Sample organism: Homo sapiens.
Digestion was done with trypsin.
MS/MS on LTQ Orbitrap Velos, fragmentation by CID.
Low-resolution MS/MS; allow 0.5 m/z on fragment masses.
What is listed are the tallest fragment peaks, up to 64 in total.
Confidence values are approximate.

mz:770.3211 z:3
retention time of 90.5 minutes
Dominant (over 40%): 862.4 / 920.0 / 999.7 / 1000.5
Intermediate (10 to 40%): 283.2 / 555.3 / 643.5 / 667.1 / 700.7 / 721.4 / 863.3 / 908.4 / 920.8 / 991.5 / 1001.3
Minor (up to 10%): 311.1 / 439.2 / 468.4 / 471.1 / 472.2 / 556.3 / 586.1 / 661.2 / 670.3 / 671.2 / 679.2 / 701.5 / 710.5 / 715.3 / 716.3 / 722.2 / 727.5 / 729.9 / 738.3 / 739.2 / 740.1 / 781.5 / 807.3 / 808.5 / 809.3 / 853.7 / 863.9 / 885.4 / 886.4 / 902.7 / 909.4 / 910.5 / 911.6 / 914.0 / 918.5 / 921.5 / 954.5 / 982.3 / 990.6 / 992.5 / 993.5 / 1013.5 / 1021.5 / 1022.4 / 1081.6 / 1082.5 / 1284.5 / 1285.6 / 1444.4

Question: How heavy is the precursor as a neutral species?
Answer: Taking the proton mass 1.00728 off the m/z and then multiplying by 3 gives 2307.941 Da.

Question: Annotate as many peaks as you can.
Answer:
y(4) 468.4
y(5) 555.3
y(6) 670.3
y(7) 807.3
y(8) 908.4
y(9) 1021.5
y(11)²⁺ 643.5
y(12)²⁺ 700.7
y(14)²⁺ 862.4
y(15)²⁺ 920.0
y(16)²⁺ 999.7
y(16)³⁺ 667.1
y(17)²⁺ 1081.6
b(2) 311.1
b(3) 471.1
b(4) 586.1
b(14)²⁺ 921.5
b(16)²⁺ 1013.5
a(2) 283.2
y(17)³⁺ or a(5) 721.4
y(5) iso1 556.3
y(6) iso1 671.2
y(7) iso1 808.5

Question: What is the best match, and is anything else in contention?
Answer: FYC[Carbamidomethyl]DYC[Carbamidomethyl]DTYLTHDSPSVR[Label:13C(6)15N(4)]
Est. probability: 0.99
Other possibilities: n/a

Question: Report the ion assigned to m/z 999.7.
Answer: The m/z 999.7 peak is y(16)²⁺, meaning the last 16 residues (CDYCDTYLTHDSPSVR), charge 2+.

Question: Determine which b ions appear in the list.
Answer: b2, b3, b4, b14 and b16.